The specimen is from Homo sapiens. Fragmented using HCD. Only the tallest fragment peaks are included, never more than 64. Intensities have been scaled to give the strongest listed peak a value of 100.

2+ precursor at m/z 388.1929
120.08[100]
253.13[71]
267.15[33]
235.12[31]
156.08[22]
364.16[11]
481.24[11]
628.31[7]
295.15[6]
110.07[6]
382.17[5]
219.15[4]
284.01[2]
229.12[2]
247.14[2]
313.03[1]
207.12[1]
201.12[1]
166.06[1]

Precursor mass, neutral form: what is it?
First m/z − 1.00728, then × 2: 774.371 Da.

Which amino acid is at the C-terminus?
Histidine [H].

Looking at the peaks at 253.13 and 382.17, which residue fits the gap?
Observed difference: 129.04. Matching residue: glutamate (E). Residue mass: 129.04.

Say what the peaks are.
immonium F 120.08; y2 253.13; a2 267.15; y2-18 235.12; y1 156.08; y3-18 364.16; y4 481.24; y5 628.31; b2 295.15; immonium H 110.07; y3 382.17; internal FV-28 219.15; internal VE 229.12; internal FV 247.14; internal VE-28 201.12

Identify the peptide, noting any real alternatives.
FFVEPH
How sure: 99%